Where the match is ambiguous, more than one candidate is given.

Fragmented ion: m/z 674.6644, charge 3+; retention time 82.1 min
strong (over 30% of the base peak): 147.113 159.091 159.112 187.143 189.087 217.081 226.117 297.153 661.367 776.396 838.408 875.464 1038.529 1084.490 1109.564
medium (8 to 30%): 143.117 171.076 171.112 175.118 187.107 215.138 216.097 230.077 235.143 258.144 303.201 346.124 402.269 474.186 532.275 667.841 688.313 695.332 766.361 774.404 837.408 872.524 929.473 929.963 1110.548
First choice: SEEAGITPQAYVDGMAVGVK
Confidence: 0.99
Chemical formula: C87H140N22O31S | Theoretical neutral mass: 2020.9776 Da | Error: -3.1 ppm | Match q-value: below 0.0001 | Species: Streptococcus mutans | Order not fixed by the main ion series: S1-E2, A4-G5, I6-T7, P8-Q9, G14-A16, G18-V19
Explained peaks:
143.117	internal GI-CO
147.113	y1
171.112	internal GI
187.143	internal IT-CO
189.087	a2
215.138	internal IT
217.081	b2
226.117	internal PQ
297.153	internal PQA
303.201	y3
346.124	b3
402.269	y4
474.186	b5
661.367	y7
667.841	y13^2
688.313	b7
776.396	y8
875.464	y9
1038.529	y10
1109.564	y11

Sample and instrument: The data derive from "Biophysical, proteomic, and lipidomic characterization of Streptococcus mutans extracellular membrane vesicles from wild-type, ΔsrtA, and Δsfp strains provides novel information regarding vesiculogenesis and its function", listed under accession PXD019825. The biological source of the sample is Streptococcus mutans serotype C. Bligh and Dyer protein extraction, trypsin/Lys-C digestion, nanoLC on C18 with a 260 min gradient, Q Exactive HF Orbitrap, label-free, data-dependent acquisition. Experimental condition: material: cytoplasmic membrane; medium: Terleckyj defined medium; genotype: srtA deletion. The proteins were cleaved with trypsin. MS instrument: Q Exactive HF.